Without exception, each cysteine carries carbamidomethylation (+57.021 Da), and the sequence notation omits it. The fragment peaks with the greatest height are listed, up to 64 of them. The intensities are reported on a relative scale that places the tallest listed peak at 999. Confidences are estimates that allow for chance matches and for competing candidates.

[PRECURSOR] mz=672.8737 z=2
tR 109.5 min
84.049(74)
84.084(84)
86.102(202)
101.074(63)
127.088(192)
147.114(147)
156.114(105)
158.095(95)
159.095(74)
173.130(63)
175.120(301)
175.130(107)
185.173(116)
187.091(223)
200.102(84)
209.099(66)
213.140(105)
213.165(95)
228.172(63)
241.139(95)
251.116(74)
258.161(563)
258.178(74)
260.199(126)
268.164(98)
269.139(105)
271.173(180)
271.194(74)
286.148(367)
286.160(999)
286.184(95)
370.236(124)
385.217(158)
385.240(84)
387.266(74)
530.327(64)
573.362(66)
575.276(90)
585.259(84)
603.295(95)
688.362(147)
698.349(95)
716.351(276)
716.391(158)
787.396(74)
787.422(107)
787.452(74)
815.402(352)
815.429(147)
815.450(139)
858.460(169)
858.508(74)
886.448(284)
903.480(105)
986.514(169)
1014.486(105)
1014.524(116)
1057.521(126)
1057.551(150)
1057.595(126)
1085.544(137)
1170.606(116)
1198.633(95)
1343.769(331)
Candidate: ERTESLVAQALK
ID confidence: 0.99
PTMs: none; Precursor mass error: -6.0 ppm; Matched intensity: 34%; Backbone bonds with an ion: 7 of 11; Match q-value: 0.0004; Organism: Helicobacter pylori; Order not fixed by the main ion series: E1-R2, T3-L6
Labelled peaks:
147.114,y1
260.199,y2
530.327,y5
286.148,b2
716.351,b6
815.429,b7
886.448,b8
1014.524,b9
1085.544,b10
1198.633,b11
585.259,b5-H2O
698.349,b6-H2O
258.161,a2
688.362,a6
787.422,a7
858.460,a8
986.514,a9
1057.551,a10

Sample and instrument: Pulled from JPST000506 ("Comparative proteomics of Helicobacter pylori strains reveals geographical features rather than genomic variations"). Protein cleavage by trypsin.